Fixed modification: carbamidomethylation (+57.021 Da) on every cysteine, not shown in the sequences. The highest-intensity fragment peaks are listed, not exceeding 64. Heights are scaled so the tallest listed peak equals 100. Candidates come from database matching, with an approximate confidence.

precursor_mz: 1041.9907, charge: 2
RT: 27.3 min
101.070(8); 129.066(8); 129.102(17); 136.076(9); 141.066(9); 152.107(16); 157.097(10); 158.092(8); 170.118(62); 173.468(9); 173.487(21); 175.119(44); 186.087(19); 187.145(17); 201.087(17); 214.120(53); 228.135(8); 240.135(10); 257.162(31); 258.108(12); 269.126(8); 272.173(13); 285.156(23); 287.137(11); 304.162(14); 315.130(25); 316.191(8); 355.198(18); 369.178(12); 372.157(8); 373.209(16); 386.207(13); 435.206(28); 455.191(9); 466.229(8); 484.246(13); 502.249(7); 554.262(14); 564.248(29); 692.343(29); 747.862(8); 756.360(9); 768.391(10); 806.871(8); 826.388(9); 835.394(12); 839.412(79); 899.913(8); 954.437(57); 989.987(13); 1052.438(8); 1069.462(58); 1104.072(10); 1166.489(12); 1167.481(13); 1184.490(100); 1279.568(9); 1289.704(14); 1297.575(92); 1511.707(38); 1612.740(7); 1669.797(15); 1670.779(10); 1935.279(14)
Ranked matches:
  VGGAEGTK[+86.0368]LDDDFKEMER	fairly high
Monoisotopic mass: 2081.9575 Da; Matched intensity: 76%; Cleavages seen: 16 of 17; Source protein: Endophilin-A1 (Sh3gl2, Q62420); Location: 21-38; Species: Mus musculus; Measured neutral mass: 2081.967 Da; Residues the ladder does not order: V1-G2
Marked peaks: internal GA-CO = 101.070, internal GA = 129.066, a2 = 129.102, b2 = 157.097, y1-NH3 = 158.092, y1 = 175.119, internal GGA = 186.087, internal AE = 201.087, b3 = 214.120, a4 = 257.162, internal GAE = 258.108, b4 = 285.156, y2-NH3 = 287.137, y2 = 304.162, internal GGAE = 315.130, internal GTK[+86.0368]-H2O = 355.198, internal GTK[+86.0368] = 373.209, y3 = 435.206, internal EGTK[+86.0368] = 502.249, b7-H2O = 554.262, y4 = 564.248, y5 = 692.343, y11++ = 756.360, b8-H2O = 768.391, y12++ = 806.871, y13-H2O++ = 826.388, y13++ = 835.394, y6 = 839.412, y14++ = 899.913, y7 = 954.437, y8-NH3 = 1052.438, y8 = 1069.462, y9-H2O = 1166.489, y9-NH3 = 1167.481, y9 = 1184.490, y10-H2O = 1279.568, y10 = 1297.575, y11 = 1511.707, y12 = 1612.740, y13 = 1669.797

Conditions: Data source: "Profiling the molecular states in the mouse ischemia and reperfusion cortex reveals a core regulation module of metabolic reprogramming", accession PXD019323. The specimen is from Mus musculus. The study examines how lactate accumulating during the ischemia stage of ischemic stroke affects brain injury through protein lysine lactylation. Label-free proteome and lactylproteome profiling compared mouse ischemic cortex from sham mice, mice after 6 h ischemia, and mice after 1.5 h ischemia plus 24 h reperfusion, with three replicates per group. The protease used was trypsin. Spectra were acquired by HCD fragmentation; the instrument was Q Exactive Plus.